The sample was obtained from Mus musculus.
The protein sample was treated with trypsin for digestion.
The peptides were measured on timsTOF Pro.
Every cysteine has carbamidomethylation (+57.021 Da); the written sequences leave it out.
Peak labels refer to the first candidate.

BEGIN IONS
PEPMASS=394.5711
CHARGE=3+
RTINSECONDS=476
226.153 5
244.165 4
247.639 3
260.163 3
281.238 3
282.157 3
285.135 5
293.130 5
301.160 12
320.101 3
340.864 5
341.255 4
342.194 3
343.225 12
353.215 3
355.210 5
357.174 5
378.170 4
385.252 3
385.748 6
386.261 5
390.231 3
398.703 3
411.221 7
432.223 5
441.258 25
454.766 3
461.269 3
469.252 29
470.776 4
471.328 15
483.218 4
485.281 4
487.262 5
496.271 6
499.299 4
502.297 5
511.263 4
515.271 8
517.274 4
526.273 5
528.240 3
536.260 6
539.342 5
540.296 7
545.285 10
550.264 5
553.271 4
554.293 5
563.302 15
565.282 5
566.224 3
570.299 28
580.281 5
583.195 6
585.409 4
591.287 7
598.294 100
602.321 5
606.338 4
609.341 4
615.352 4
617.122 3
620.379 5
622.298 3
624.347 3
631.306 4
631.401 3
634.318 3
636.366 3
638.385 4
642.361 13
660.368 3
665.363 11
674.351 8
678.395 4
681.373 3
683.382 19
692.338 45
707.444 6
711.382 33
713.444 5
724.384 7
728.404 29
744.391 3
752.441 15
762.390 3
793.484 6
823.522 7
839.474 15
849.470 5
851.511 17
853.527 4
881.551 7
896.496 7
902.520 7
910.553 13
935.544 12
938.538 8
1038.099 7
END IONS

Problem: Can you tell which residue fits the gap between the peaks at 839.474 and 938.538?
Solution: The separation is 99.064, consistent with valine (V) at residue mass 99.068.

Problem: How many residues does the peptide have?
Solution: Peptide length = 11 residues.

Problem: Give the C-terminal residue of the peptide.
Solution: Lysine, K.

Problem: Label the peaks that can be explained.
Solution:
y2+ +PK	244.165
y4+ +KV	471.328
y6+ +EL	713.444
y8+ +PA	881.551
b3+ +SGR	301.160
b5+ +PA	469.252
b6+ +E	598.294
b7+ +L	711.382
b8+ +K	839.474
b9+ +V	938.538
y2-H2O+	226.153
b6-H2O+	580.281
a5+	441.258
a6+	570.299
a7+	683.382
internal LKV	341.255
internal PAEL	411.221
internal PAELKV	638.385

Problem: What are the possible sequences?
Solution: SGRPAELKVPK
Certainty: almost certain
Competing matches: -

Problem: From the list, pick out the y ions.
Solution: y2, y4, y6 and y8.

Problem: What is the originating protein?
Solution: Calmodulin-regulated spectrin-associated protein 1 (Camsap1, A2AHC3), residues 1090 to 1100.